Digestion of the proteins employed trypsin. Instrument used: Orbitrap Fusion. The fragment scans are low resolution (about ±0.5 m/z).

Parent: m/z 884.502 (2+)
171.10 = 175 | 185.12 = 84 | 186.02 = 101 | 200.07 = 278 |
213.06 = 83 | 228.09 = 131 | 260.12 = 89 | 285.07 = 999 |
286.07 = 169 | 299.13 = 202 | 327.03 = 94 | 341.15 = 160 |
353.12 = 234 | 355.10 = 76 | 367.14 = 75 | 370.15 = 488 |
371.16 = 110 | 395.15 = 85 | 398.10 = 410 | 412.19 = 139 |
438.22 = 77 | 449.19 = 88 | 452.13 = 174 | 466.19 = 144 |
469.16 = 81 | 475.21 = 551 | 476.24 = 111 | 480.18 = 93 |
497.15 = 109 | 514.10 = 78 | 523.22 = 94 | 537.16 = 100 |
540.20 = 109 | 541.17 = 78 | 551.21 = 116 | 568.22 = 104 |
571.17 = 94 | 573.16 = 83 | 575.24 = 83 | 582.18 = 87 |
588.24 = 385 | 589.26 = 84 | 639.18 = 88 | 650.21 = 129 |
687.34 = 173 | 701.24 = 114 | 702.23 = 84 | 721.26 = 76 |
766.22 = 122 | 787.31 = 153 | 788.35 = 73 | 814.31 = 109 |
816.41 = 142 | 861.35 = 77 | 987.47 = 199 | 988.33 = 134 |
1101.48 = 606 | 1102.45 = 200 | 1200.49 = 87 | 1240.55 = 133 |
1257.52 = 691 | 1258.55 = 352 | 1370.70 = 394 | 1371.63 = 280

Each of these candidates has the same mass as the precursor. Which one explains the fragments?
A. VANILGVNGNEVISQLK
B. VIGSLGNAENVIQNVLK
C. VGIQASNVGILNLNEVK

(A)
Per candidate, the matched b and y ions number 16 for A, 3 for B and 4 for C.

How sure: 99%
Peak labels:
m/z 171.10: b2+
m/z 260.12: y2+
m/z 285.07: b3+
m/z 370.15: y3-H2O+ or a4+
m/z 398.10: b4+
m/z 475.21: y4+
m/z 476.24: y4+ 13C
m/z 540.20: a6+
m/z 551.21: b6-NH3+
m/z 568.22: b6+
m/z 571.17: y5-NH3+
m/z 588.24: y5+
m/z 589.26: y5+ 13C
m/z 650.21: b7-NH3+
m/z 687.34: y6+
m/z 816.41: y7+
m/z 987.47: y9+
m/z 988.33: y9+ 13C
m/z 1101.48: y10+
m/z 1102.45: y10+ 13C
m/z 1200.49: y11+
m/z 1240.55: y12-NH3+
m/z 1257.52: y12+
m/z 1258.55: y12+ 13C
m/z 1370.70: y13+
m/z 1371.63: y13+ 13C